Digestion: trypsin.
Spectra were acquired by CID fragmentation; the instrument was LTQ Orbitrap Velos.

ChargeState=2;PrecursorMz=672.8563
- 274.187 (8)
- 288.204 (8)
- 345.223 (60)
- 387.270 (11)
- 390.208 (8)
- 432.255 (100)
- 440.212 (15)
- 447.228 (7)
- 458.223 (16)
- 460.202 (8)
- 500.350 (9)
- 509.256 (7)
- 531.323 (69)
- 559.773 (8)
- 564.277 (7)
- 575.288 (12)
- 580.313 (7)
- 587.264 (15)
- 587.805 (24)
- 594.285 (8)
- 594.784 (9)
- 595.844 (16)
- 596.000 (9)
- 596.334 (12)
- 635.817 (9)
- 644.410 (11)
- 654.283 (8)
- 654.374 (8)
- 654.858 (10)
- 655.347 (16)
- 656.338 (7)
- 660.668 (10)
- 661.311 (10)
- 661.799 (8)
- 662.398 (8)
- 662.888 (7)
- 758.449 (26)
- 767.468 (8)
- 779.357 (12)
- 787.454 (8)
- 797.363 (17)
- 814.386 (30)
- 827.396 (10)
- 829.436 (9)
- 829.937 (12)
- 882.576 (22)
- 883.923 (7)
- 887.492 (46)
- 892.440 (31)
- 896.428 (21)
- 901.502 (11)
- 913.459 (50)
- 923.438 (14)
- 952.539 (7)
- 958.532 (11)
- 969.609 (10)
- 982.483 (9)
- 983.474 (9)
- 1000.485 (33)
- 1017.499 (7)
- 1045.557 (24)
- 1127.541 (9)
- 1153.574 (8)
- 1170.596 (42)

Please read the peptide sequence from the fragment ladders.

With m/z 672.8563 and charge 2+, the precursor has a neutral mass of 1343.698 Da.

y series from the C-terminal end, starting value H2O + H+ (19.018):
y2 288.204: +269.186 = a gap (could be L/I + R, in either order)
y3 345.223: +57.019 = G
y4 432.255: +87.032 = S
y5 531.323: +99.068 = V
y6 644.410: +113.087 = L/I
y7 758.449: +114.039 = N
y8 887.492: +129.043 = E
y9 958.532: +71.040 = A
y10 1045.557: +87.025 = S
Subtracting the last y ion from MH+: 299.15 = a gap (could be L/I + W, in either order)

b series, read from the N-terminus, starting from a proton (1.007):
b(n) 458.223: +457.216 = a gap, left open
b(n) 587.264: +129.041 = E
b(n) 814.386: +227.122 = a gap (could be A + R, or L/I + N, or Q + V, in either order)
b(n) 913.459: +99.073 = V
b(n) 1000.485: +87.026 = S
b(n) 1170.596: +170.111 = a gap (could be A + V, or G + L/I, in either order)
Final b -> MH+ less water: 156.10 = R

Given the precursor mass, the b ion at 1170.596 and the y ion at 288.204 break bonds that are 113.09 apart: L/I

Combined: [299.15 Da]SAENLVSGLR. These steps give only the mass of each gap. Leu and Ile weigh the same, so both are written L.

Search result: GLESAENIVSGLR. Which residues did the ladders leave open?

GLE weighs 299.148, for the gap of 299.15.
Its calculated mass is 1343.704 Da, and the precursor gives 1343.698.

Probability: 0.99
Matched peaks: 288.204 [y2], 345.223 [y3], 432.255 [y4], 440.212 [b5-H2O], 458.223 [b5], 531.323 [y5], 587.264 [b6], 587.805 [y11++], 644.410 [y6], 758.449 [y7], 797.363 [b8-NH3], 814.386 [b8], 887.492 [y8], 896.428 [b9-NH3], 913.459 [b9], 958.532 [y9], 982.483 [b10-H2O], 1000.485 [b10], 1045.557 [y10], 1153.574 [b12-NH3], 1170.596 [b12]